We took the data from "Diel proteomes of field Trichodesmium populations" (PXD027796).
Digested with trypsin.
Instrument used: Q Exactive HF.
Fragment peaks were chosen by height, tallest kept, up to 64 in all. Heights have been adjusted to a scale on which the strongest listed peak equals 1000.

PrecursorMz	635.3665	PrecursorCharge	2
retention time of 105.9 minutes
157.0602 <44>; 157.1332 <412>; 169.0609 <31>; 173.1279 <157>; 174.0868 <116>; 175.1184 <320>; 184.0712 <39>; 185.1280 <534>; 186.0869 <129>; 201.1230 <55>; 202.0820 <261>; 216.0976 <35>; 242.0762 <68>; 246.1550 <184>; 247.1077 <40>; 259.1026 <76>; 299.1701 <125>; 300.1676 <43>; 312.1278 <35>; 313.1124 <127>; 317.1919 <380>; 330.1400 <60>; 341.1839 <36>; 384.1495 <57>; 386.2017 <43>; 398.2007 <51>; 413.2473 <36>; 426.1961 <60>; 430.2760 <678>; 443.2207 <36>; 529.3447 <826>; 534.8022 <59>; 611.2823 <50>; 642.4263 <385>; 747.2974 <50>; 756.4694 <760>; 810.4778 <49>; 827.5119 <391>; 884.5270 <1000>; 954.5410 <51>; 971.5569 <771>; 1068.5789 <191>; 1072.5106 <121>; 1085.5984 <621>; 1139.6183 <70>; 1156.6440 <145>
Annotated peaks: 884.5270 is y9; 529.3447 is y5; 971.5569 is y10; 756.4694 is y7; 430.2760 is y4; 1085.5984 is y11; 185.1280 is b2; 157.1332 is a2; 827.5119 is y8; 642.4263 is y6; 202.0820 is internal-NS; 1068.5789 is y11-NH3; 1156.6440 is y12; 186.0869 is internal-AN; 299.1701 is b3; 174.0868 is internal-NS-CO; 1139.6183 is y12-NH3; 426.1961 is b5-NH3; 954.5410 is y10-NH3; 611.2823 is b7-NH3; 810.4778 is y8-NH3; 386.2017 is b4; 184.0712 is internal-NS-H2O; 443.2207 is b5; 413.2473 is y4-NH3; 216.0976 is internal-SGA
Interpretation: LANSGANLVLVAQ (90%)
Modified residues: none
Error: +7.6 ppm
Intensity explained: 80%
Bonds covered: 9 of 12
Observed mass: 1268.718 Da
Termini: one end was not made by the enzyme
Residues whose order the peaks leave open: L10-Q13